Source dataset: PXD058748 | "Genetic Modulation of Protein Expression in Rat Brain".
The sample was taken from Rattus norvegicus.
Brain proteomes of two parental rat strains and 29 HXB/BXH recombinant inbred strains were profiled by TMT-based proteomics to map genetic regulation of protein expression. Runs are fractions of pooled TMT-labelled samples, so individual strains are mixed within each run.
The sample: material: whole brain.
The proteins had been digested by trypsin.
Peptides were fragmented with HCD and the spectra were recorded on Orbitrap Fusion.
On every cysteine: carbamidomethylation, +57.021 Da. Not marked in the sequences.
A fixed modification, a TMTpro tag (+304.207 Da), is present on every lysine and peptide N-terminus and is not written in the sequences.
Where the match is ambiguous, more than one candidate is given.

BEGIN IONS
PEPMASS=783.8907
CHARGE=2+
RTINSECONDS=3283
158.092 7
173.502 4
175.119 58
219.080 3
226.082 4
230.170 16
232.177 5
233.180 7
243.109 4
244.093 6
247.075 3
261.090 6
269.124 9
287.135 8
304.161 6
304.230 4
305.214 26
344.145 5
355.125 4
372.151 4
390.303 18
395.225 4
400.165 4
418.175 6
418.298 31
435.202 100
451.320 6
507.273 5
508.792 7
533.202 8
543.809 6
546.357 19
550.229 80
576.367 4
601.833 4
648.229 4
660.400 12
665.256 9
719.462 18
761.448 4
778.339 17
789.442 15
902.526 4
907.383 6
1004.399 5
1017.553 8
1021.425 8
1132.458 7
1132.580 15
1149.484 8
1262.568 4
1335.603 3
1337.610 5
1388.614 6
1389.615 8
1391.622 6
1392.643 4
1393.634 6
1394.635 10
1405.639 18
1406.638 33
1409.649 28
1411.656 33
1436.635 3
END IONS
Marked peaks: 175.119: y1+ +R, 304.161: y2+ +E, 435.202: y3+ +M, 550.229: y4+ +D, 665.256: y5+ +D, 778.339: y6+ +L, 907.383: y7+ +E, 1021.425: y8+ +N, 1149.484: y9+ +Q, 418.298: b1+ +L, 546.357: b2+ +Q, 660.400: b3+ +N, 789.442: b4+ +E, 902.526: b5+ +L, 1017.553: b6+ +D, 1132.580: b7+ +D, 158.092: y1-NH3+, 287.135: y2-NH3+, 418.175: y3-NH3+, 533.202: y4-NH3+, 648.229: y5-NH3+, 1004.399: y8-NH3+, 1132.458: y9-NH3+, 390.303: a1+, 761.448: a4+, 219.080: internal DM-CO, 226.082: internal NE-H2O, 243.109: internal QN, 244.093: internal NE, 247.075: internal DM, 261.090: internal ME, 344.145: internal LDD, 372.151: internal QNE, 305.214: intact tag
Interpretation: LQNELDDMER
How sure: 99%
PTMs: only the fixed ones | Calculated monoisotopic mass: 1565.7680 Da | Precursor mass error: -0.7 ppm | Share of listed intensity explained: 66% | Bond coverage: 9 of 9 | Source protein: Coiled-coil domain containing 136 (Ccdc136, D4AAR7) | Location: 290-299 | Taxon: Rattus norvegicus | Measured neutral mass: 1565.767 Da | Order not shown by the fragments: none